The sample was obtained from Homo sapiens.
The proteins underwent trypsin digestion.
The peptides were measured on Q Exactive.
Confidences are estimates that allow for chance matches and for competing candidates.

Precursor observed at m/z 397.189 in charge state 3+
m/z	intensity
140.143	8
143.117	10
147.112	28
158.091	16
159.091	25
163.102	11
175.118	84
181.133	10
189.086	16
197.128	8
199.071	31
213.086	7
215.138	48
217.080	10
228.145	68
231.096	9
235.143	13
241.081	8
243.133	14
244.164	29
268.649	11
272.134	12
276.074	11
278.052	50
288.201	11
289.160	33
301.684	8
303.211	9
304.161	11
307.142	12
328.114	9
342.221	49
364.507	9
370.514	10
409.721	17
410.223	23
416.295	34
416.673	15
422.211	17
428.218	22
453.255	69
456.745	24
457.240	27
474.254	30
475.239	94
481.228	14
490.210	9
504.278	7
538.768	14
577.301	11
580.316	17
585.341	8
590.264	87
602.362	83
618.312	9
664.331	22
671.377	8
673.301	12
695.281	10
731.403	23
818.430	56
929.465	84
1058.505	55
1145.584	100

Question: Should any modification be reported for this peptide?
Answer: Yes. Modification entry: oxidation on M5.

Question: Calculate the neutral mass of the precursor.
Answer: Computed: 1188.545 Da. Method: (m/z − 1.00728) × 3.

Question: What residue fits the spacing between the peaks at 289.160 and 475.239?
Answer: Observed 186.079, residue mass 186.079, matched to tryptophan (W).

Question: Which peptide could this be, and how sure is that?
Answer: RAPQM[Oxidation]DWNR
Probability: 0.99
Runners-up: n/a

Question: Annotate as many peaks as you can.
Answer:
y1-NH3 158.09
Imm-W 159.09
b3 2+ 163.10
y1 175.12
b2 228.15
y2-NH3 272.13
y2 289.16
b4 453.26
y3 475.24
y4 590.26
y5-CH4SO 673.30

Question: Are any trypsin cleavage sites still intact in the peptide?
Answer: The peptide has 1, after R1.

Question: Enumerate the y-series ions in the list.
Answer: y1, y2, y3 and y4.

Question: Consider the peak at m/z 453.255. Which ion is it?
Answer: m/z 453.255 represents b4, namely the first 4 residues (RAPQ), charge 1+.